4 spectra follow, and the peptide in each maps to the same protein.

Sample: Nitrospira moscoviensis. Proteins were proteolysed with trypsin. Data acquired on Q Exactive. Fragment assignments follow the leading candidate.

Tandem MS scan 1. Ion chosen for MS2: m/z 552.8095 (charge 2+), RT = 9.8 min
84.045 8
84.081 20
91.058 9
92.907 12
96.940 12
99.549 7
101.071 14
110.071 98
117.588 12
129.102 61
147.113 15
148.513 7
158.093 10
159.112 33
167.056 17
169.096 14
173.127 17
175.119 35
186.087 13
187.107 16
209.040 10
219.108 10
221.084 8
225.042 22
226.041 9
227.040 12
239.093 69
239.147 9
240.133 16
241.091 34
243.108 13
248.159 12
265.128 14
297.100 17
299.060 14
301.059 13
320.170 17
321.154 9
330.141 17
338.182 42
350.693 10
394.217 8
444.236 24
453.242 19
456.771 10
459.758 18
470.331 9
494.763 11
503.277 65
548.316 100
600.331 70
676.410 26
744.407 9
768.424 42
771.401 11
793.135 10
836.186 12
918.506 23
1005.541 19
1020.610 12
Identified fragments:
y1 +R	175.119
y2 +Y	338.182
y4 +PL	548.316
y5 +K	676.410
y8 +GGQ	918.506
y8++	459.758
y9 +S	1005.541
y9++	503.277
b2 +VS	187.107
y1-NH3	158.093
y2-H2O	320.170
y2-NH3	321.154
y9-NH3++	494.763
b2-H2O	169.096
a2	159.112
internal-GGQ	243.108
internal-SGGQ	330.141
immonium Q-NH3	84.045
immonium K-NH3	84.081
immonium Q	101.071
Top hit: VSGGQKPLYR
P(correct): 99%
Runners-up: none

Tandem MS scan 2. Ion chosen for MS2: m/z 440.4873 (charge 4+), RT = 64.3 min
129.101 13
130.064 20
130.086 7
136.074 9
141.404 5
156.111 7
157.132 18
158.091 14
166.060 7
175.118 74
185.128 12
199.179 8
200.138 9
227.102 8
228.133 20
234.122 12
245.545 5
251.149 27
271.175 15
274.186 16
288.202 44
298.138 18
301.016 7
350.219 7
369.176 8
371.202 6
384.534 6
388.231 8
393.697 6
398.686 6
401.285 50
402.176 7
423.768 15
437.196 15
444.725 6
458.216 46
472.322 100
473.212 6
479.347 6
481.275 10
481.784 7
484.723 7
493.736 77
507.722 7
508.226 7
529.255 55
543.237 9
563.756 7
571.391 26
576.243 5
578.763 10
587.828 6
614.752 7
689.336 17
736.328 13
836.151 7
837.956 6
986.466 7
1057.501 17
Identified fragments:
y1 +R	175.118
y2 +I	288.202
y3 +L	401.285
y4 +A	472.322
y5 +V	571.391
b2 +LH	251.149
b3 +V	350.219
b6 +SHD	689.336
b7++ +P	393.697
b8++ +E	458.216
b9 +A	986.466
b9++	493.736
b10 +A	1057.501
b10++	529.255
y1-NH3	158.091
y2-NH3	271.175
internal-AL-CO	157.132
internal-AL	185.128
internal-PE	227.102
internal-PEA	298.138
internal-PEAA	369.176
Top hit: LHVSHDPEAAMVALIR
P(correct): 99%
Runners-up: none

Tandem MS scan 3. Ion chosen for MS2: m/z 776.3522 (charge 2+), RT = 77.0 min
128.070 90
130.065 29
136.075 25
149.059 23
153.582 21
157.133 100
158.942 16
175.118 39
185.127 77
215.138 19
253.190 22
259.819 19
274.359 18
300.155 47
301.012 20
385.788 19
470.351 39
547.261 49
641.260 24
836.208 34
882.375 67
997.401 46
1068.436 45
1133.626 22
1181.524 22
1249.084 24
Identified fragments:
y1 +R	175.118
y4 +GWE	547.261
y7 +GYD	882.375
y8 +D	997.401
y9 +A	1068.436
y10 +L	1181.524
b2 +AL	185.127
a2	157.133
internal-LAD	300.155
immonium Y	136.075
Top hit: ALADLADGYDGWER
P(correct): 98%
Runners-up: none

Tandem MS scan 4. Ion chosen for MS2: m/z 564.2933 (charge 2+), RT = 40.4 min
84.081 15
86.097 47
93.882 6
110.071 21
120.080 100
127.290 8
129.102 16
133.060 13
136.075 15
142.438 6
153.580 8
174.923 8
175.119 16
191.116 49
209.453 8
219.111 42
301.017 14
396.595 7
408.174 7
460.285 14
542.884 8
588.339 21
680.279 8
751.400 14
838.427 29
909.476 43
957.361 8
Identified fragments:
y1 +R	175.119
y4 +TIA	460.285
y5 +Q	588.339
y6 +Y	751.400
y7 +S	838.427
y8 +A	909.476
b2 +FA	219.111
a2	191.116
immonium L/I	86.097
immonium F	120.080
immonium Y	136.075
Top hit: FAASYQTIAR
P(correct): 99%
Runners-up: none

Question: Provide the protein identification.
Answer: Csm6 6H domain-containing protein (NITMOv2_4618, A0A0K2GJ71).

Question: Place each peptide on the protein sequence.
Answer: FAASYQTIAR (71-80), VSGGQKPLYR (186-195), ALADLADGYDGWER (196-209), LHVSHDPEAAMVALIR (278-293).

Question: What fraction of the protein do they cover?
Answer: Covered residues: 50/418 (12%).